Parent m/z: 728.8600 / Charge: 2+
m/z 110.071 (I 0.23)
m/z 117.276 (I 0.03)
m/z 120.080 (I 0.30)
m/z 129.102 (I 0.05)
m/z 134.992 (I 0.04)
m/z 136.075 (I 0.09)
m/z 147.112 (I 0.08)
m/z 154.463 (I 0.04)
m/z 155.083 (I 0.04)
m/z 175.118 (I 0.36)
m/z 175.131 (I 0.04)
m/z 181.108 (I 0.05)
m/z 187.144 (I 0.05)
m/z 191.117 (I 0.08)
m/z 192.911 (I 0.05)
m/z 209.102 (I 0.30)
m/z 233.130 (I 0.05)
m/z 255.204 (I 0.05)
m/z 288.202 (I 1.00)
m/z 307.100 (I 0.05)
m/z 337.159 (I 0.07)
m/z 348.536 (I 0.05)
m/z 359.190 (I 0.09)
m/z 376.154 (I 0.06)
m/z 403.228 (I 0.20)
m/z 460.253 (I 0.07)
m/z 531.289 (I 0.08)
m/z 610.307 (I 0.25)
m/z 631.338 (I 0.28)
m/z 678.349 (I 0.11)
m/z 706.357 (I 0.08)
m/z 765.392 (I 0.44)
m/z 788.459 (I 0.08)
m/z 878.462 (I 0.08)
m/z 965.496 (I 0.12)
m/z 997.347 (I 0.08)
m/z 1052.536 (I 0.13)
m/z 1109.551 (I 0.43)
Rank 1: FAQGSSLSFAAVDR with an M+1 precursor [0.90]
PTMs: none; Chemical formula: C64H98N18O21; Calculated mass: 1454.7154 Da; Explained intensity: 43%; Backbone bonds with an ion: 9 of 13; Protein's organism: Homo sapiens; Measured neutral mass: 1455.705 Da (M+1 peak); Stretches of unproven order: F1-Q3, A11-D13
Labelled peaks:
120.080	imm F
175.118	y1
191.117	a2
460.253	y4
531.289	y5
610.307	y12-H2O²⁺
678.349	y6
765.392	y7
878.462	y8
965.496	y9
1052.536	y10
1109.551	y11

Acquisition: The sample material stems from Homo sapiens. Enzymatic digestion was performed using trypsin. Fragmentation type: HCD.